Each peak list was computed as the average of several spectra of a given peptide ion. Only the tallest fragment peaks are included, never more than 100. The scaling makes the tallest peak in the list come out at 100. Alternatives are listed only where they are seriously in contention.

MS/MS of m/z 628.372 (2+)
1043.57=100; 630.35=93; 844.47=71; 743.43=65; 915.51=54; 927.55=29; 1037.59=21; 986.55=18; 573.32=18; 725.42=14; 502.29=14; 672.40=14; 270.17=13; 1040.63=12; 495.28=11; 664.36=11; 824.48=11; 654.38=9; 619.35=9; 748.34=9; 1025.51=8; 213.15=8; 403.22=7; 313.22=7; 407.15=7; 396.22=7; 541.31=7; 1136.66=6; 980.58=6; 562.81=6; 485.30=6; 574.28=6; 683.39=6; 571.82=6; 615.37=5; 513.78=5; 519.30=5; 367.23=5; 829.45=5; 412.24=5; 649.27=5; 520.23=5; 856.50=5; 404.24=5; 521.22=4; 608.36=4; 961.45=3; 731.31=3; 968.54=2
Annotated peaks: 403.22: y_3 +LDR, 502.29: y_4 +V, 573.32: y_5 +A, 630.35: y_6 +G, 743.43: y_7 +L, 844.47: y_8 +T, 915.51: y_9 +A, 986.55: y_10 +A, 1043.57: y_11 +G, 571.82: y_12^2 +V, 213.15: b_2 +LV, 270.17: b_3 +G, 412.24: b_5 +AA, 683.39: b_8 +TLG, 725.42: y_7-H2O, 968.54: y_10-H2O, 562.81: y_12-H2O^2, 495.28: b_6-H2O, 608.36: b_7-H2O, 619.35: precursor-H2O^2
Suggested sequence: LVGAATLGAVLDR
Chance of being right: 99%
Elemental formula: C55H98N16O17; Share of listed intensity explained: 69%; Backbone bonds with an ion: 10 of 12; Order taken from the database: L11-R13

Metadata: The sample was obtained from Zea mays. How were the ions fragmented? By CID.